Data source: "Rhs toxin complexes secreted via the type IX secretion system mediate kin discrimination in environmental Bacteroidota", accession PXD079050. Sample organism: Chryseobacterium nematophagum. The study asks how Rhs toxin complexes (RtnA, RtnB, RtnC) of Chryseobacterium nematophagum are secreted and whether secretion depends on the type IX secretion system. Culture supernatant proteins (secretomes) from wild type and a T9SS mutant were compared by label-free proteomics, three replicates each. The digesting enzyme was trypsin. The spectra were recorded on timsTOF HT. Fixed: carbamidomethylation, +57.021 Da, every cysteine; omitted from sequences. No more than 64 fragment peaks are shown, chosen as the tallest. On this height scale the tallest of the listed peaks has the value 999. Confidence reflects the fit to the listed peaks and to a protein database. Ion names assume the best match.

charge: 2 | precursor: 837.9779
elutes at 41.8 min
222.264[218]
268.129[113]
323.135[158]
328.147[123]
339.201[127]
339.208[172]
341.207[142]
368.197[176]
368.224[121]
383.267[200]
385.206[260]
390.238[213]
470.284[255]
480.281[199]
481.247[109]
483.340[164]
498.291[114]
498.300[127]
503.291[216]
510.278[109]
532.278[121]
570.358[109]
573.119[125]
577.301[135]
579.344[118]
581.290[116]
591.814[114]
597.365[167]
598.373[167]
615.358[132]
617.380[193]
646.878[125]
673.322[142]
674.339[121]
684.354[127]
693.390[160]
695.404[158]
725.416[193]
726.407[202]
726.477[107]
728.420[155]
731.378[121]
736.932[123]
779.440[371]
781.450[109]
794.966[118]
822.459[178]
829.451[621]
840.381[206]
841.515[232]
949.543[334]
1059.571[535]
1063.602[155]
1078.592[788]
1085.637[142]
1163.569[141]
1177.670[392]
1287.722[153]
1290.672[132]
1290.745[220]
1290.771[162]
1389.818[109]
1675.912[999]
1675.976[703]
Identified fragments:
b3-H2O	268.129
b4	385.206
b5-H2O	480.281
b5	498.291
y4	503.291
b6-H2O	579.344
b6	597.365
y12²⁺	695.404
b7	726.407
y13-H2O²⁺	736.932
y6	779.440
parent-NH3²⁺	829.451
y8	949.543
b10	1059.571
y9	1078.592
y10	1177.670
y11	1290.745
y12	1389.818
Candidate: SPTVLVELGYINNKK, probability 0.99
Mods: none
Chemical formula: C76H127N19O23
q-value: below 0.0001
Protein's organism: Chryseobacterium nematophagum
Order taken from the database: S1-T3, L8-G9, N12-K15